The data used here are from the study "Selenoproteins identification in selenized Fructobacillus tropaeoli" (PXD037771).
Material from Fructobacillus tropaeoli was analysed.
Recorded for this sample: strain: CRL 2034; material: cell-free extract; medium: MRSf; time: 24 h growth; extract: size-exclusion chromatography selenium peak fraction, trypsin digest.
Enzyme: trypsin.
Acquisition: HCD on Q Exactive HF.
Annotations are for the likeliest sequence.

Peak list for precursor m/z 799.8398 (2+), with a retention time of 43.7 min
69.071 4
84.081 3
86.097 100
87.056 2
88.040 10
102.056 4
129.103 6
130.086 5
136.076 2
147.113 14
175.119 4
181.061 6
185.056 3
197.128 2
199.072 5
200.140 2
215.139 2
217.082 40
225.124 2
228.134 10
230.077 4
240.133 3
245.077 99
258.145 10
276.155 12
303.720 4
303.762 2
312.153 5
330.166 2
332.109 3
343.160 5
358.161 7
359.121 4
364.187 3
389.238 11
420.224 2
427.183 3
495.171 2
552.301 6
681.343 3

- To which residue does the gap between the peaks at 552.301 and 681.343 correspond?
  The observed gap, 129.042, agrees with the residue mass of glutamate (E), 129.043.

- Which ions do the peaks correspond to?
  [(147.113, "y1"), (276.155, "y2"), (389.238, "y3"), (552.301, "y4"), (681.343, "y5"), (245.077, "b2"), (358.161, "b3"), (129.103, "y1-H2O"), (130.086, "y1-NH3"), (258.145, "y2-H2O"), (88.040, "a1"), (217.082, "a2"), (330.166, "a3"), (200.140, "int IN-CO"), (228.134, "int IN"), (230.077, "int ND"), (332.109, "int DES"), (343.160, "int IND"), (359.121, "int NDE"), (495.171, "int SDEY"), (84.081, "Imm-K-NH3"), (86.097, "Imm-L/I"), (87.056, "Imm-N"), (102.056, "Imm-E"), (136.076, "Imm-Y")]

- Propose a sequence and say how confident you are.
  - DEINDESDEYIEK | confident

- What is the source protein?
  Transporter (FTRO_0060930, A0A3F3H238), residues 345 to 357.

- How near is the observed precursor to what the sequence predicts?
  Referenced to the computed m/z of 799.8388, the error is +1.2 ppm.

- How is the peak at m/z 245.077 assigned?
  The peak at m/z 245.077 belongs to b2, i.e. the first 2 residues (DE), charge 1+.